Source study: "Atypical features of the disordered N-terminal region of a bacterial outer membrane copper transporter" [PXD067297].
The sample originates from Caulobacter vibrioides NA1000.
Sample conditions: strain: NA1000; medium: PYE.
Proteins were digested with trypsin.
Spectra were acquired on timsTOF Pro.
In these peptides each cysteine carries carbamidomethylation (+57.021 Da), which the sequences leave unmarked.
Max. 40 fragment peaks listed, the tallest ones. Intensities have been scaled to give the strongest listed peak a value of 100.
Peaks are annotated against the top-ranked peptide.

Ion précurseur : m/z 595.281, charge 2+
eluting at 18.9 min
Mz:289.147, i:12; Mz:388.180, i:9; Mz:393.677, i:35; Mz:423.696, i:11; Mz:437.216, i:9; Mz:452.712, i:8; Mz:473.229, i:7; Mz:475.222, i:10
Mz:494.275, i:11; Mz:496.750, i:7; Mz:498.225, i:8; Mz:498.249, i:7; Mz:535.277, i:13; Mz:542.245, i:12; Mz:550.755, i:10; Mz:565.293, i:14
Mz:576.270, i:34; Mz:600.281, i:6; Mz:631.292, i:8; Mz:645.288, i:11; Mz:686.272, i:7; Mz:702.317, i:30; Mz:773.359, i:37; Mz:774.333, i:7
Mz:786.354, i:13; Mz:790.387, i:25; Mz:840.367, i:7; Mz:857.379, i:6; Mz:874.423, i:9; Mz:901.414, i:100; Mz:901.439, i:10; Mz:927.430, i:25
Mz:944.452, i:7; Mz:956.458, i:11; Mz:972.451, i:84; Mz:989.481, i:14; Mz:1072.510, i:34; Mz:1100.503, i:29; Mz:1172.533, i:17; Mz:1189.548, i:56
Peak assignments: {"y3": 289.147, "b4": 498.225, "b10-NH3^2": 542.245, "b10^2": 550.755, "b5": 645.288, "b6": 702.317, "b7": 773.359, "b8": 901.414, "a9": 944.452, "b9": 972.451, "a10": 1072.510, "b10": 1100.503, "prec": 1189.548}
Putative peptide: PREDFGAQAQA [0.99]
Molecular formula: C50H76N16O18 | Calculated monoisotopic mass: 1188.5523 Da | Bond coverage: 7 of 10 | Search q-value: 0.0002 | From protein: Small ribosomal subunit protein bS6 (rpsF, B8GVN6) | Position in protein: 116-126 | Residues the ladder does not order: P1-D4